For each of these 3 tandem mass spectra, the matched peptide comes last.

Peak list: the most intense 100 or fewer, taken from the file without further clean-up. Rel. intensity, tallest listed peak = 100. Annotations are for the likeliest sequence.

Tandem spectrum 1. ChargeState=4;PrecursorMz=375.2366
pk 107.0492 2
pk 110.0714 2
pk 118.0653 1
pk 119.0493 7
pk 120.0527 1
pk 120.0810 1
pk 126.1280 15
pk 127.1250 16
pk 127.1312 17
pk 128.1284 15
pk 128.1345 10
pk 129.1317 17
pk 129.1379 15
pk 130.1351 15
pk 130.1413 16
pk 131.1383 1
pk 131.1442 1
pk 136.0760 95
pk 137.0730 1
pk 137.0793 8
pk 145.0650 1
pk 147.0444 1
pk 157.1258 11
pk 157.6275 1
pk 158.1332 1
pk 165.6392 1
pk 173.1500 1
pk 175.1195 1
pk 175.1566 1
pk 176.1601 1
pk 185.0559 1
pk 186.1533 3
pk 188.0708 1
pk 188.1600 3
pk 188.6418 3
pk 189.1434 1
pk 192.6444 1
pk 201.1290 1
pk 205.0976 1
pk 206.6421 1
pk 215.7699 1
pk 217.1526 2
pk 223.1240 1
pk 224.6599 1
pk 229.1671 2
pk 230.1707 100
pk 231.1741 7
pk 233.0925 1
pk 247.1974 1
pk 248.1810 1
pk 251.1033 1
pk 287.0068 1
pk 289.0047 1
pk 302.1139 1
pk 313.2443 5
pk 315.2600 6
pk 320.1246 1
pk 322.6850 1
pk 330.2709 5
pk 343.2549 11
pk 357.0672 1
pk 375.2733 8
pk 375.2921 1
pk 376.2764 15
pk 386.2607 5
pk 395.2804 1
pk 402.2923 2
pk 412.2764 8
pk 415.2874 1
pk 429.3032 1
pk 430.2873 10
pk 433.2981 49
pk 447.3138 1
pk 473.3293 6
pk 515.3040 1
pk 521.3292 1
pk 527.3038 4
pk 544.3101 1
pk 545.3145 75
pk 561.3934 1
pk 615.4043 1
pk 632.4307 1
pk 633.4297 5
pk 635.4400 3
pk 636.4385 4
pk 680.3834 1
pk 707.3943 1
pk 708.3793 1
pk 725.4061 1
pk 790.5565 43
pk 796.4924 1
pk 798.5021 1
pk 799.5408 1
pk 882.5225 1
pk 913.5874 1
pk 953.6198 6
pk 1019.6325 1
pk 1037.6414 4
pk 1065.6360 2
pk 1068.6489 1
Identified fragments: y1^2 at 188.64, y2 at 433.30, y2^2 at 217.15, y3 at 790.56, y4 at 953.62, y5 at 1068.65, b1 at 343.25, b2 at 430.29, b3 at 545.31, b4 at 708.38, b5 at 1065.64, y2-H2O at 415.29, b2-H2O at 412.28, b3-H2O at 527.30, a1 at 315.26, a2 at 402.29, a4 at 680.38, a5 at 1037.64, internal YK[TMT6plex] at 521.33, imm. Y at 136.08, whole tag at 230.17, reporter at 126.13, reporter at 127.13, reporter at 127.13, reporter at 128.13, reporter at 128.13, reporter at 129.13, reporter at 129.14, reporter at 130.14, reporter at 130.14, reporter at 131.14, reporter at 131.14, imm. Y M+1 at 137.08, y1^2 M+1 at 189.14, whole tag M+1 at 231.17
Top hit: [TMT6plex]-LSDYK[TMT6plex]GK[TMT6plex] - 0.99
Intensity explained: 83%
Bond coverage: 6 of 6

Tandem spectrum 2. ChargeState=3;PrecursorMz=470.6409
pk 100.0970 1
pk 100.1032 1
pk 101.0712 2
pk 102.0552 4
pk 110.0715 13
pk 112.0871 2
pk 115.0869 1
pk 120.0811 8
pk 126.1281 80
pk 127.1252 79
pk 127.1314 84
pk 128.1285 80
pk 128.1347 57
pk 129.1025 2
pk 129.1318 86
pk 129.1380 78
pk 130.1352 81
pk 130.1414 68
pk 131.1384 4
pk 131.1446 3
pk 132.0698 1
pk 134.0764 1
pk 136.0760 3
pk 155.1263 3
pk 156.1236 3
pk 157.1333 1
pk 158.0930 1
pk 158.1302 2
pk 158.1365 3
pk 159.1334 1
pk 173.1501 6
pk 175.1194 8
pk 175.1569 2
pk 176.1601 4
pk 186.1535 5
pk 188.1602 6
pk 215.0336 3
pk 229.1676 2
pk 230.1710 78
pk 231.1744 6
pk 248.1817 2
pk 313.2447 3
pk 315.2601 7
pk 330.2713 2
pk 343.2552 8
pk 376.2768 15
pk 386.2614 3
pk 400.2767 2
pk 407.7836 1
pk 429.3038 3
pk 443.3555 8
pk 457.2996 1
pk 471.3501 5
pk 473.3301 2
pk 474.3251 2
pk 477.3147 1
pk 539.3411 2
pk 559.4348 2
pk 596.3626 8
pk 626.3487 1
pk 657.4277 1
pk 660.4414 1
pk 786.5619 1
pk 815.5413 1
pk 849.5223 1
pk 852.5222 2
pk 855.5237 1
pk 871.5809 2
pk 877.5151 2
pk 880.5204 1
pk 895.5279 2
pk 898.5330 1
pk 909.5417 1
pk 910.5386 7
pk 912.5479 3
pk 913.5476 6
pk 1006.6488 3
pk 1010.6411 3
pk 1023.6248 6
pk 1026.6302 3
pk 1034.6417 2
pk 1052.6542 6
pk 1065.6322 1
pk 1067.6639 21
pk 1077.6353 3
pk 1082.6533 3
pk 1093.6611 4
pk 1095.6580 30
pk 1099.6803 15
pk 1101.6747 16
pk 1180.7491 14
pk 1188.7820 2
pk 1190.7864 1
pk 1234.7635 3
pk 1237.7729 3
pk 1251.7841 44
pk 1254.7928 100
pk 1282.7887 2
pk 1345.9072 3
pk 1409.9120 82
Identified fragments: y1 at 376.28, y2 at 539.34, y3 at 596.36, y4^2 at 477.31, y5 at 1010.64, y6 at 1067.66, b1 at 343.26, b2 at 400.28, b3 at 457.30, b4^2 at 407.78, b5 at 871.58, b6 at 1034.64, a1 at 315.26, a3 at 429.30, a6 at 1006.65, p at 1409.91, imm. Y at 136.08, whole tag at 230.17, reporter at 126.13, reporter at 127.13, reporter at 127.13, reporter at 128.13, reporter at 128.13, reporter at 129.13, reporter at 129.14, reporter at 130.14, reporter at 130.14, reporter at 131.14, reporter at 131.14, whole tag M+1 at 231.17
Top hit: [TMT6plex]-LGGK[TMT6plex]GYK[TMT6plex] - 0.90
Intensity explained: 70%
Bond coverage: 6 of 6
Protein: Cathepsin D (CTSD, P07339)

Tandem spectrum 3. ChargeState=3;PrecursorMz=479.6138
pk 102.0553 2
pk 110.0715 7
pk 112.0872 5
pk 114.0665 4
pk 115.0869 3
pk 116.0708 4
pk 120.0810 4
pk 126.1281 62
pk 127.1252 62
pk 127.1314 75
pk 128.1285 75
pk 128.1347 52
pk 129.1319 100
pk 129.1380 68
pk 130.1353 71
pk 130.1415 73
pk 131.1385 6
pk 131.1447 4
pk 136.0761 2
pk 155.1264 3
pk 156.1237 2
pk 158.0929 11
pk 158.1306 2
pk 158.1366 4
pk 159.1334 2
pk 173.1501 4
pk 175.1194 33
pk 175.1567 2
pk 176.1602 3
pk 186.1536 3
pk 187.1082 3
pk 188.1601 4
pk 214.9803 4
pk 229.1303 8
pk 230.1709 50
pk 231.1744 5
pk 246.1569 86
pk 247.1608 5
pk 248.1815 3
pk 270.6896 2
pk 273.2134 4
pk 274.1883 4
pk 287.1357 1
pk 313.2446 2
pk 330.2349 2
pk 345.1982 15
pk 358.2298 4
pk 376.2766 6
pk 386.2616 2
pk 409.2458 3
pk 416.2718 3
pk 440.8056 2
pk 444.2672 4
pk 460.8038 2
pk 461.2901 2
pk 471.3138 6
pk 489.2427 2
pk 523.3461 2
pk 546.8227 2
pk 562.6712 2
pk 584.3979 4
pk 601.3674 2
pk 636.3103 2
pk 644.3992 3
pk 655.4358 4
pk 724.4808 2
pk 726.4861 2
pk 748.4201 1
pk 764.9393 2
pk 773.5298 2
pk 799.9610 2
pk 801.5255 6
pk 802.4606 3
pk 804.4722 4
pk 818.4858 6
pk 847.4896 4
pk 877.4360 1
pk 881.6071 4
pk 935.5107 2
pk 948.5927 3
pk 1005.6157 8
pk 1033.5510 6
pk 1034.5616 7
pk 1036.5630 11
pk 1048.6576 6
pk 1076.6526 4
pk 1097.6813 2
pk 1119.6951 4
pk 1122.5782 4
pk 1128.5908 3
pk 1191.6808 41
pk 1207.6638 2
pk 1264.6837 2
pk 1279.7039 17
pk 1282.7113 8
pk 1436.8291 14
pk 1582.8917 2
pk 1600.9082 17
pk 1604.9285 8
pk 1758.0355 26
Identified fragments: y1 at 175.12, y2 at 246.16, y5 at 489.24, y6 at 636.31, y8^2 at 546.82, b1 at 345.20, b2 at 444.27, b3 at 801.53, b4 at 948.59, b5 at 1005.62, b6 at 1076.65, b7 at 1191.68, y1-NH3 at 158.09, y2-NH3 at 229.13, a2 at 416.27, a3 at 773.53, a6 at 1048.66, p at 1436.83, imm. R-NH3 at 112.09, imm. F at 120.08, whole tag at 230.17, reporter at 126.13, reporter at 127.13, reporter at 127.13, reporter at 128.13, reporter at 128.13, reporter at 129.13, reporter at 129.14, reporter at 130.14, reporter at 130.14, reporter at 131.14, reporter at 131.14, whole tag M+1 at 231.17, y2 M+1 at 247.16
Top hit: [TMT6plex]-DVK[TMT6plex]FGADAR - 0.99
Intensity explained: 78%
Bond coverage: 8 of 8
Protein: 60 kDa heat shock protein, mitochondrial (HSPD1, P10809)

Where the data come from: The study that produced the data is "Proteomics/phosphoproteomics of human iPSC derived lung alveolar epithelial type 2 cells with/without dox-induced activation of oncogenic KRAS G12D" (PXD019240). The biological material was derived from Homo sapiens. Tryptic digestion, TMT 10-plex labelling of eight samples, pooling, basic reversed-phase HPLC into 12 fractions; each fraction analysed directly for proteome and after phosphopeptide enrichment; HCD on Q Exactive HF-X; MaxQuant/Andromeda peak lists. The proteins underwent trypsin digestion. What were the spectra measured on? Q Exactive HF-X. Fragment m/z values are singly charged equivalents where a charge could be assigned, and as recorded otherwise.